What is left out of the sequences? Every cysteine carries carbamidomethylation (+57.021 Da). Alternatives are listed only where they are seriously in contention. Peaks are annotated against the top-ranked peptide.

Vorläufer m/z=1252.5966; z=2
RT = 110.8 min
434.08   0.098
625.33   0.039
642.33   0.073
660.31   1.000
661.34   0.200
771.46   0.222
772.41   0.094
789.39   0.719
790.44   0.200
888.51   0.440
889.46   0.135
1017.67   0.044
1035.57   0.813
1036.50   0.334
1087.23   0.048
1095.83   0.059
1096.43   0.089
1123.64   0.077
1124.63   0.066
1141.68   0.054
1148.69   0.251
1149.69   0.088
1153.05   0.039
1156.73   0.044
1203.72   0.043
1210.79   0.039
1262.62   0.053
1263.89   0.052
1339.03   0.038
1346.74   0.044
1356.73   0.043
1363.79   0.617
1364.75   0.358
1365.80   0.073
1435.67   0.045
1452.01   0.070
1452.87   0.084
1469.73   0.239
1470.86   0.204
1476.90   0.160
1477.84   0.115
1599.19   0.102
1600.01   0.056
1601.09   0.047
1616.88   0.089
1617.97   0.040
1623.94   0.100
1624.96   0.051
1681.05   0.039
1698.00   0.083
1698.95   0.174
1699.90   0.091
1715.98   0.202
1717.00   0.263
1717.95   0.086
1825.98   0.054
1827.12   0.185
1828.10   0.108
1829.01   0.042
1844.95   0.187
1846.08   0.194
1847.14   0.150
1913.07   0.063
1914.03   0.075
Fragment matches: y6 at 660.31 | y7 +E at 789.39 | y8 +V at 888.51 | y9 +F at 1035.57 | y10 +L at 1148.69 | y11 +N at 1262.62 | y12 +T at 1363.79 | y13 +I at 1476.90 | y14 +F at 1623.94 | y16 +SD at 1825.98 | y17 +S at 1913.07 | y19(2+) +YN[Deamidated] at 1096.43 | b10 at 1141.68 | b12 +TN at 1356.73 | b13 +L at 1469.73 | b14 +F at 1616.88 | b15 +V at 1715.98 | b16 +E at 1844.95 | y6-18 at 642.33 | y7-18 at 771.46 | y9-18 at 1017.67 | y12-17 at 1346.74 | y19-18(2+) at 1087.23 | b10-18 at 1123.64 | b13-17 at 1452.87 | b15-18 at 1698.00 | b15-17 at 1698.95 | b16-18 at 1827.12 | y7 M+1 at 790.44 | y8 M+1 at 889.46 | y9 M+1 at 1036.50 | y10 M+1 at 1149.69 | y12 M+1 at 1364.75 | b13 M+1 at 1470.86 | y13 M+1 at 1477.84 | b14 M+1 at 1617.97 | y14 M+1 at 1624.96 | b15-17 M+1 at 1699.90 | b15 M+1 at 1717.00 | b16-18 M+1 at 1828.10 | b16 M+1 at 1846.08
Match: VTLYN[Deamidated]SSDFITNLFVEPEGSDR (90%)
Modifications: deamidation on N5; Mass error: +1.3 ppm; Explained intensity: 84%; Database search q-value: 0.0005; Protein's organism: Mesomycoplasma hyopneumoniae; Measured neutral mass: 2503.179 Da; Residues whose order the peaks leave open: V1-L3, Y4-N5, S7-D8, P17-R22

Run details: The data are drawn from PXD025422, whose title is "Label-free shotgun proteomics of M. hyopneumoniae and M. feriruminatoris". Species in the dataset: Mesomycoplasma hyopneumoniae 232 and Mycoplasma feriruminatoris. The sample: strain: 232; material: cells; medium: Hayflick medium without glucose with 0.5% sodium pyruvate; time: 48 h growth. Proteins were cut into peptides with trypsin. Fragment spectra were generated by CID and measured on LTQ Orbitrap Velos. Fragment m/z values are accurate only to about 0.5.